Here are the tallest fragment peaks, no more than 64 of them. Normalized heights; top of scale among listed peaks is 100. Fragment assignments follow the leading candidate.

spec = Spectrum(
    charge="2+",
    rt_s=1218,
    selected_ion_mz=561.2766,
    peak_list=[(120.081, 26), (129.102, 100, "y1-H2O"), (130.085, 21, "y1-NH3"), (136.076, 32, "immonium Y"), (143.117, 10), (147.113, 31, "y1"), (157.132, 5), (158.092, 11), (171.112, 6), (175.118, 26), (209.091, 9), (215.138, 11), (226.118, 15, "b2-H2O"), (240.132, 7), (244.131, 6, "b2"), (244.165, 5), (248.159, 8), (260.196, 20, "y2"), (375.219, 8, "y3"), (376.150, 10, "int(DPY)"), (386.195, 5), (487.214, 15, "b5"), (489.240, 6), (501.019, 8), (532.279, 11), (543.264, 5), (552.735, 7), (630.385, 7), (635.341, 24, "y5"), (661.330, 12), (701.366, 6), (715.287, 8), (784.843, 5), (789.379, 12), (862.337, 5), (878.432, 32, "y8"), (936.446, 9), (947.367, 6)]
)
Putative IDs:
* DKGADPYDLK (99%)
Chemical formula: C49H76N12O18
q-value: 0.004
Order taken from the database: D1-K2, G3-D5, P6-Y7

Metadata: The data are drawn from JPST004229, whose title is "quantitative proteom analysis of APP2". Sampled organism(s): Arabidopsis thaliana. The sample was digested using trypsin. Run on Orbitrap Exploris 480, fragmented with HCD.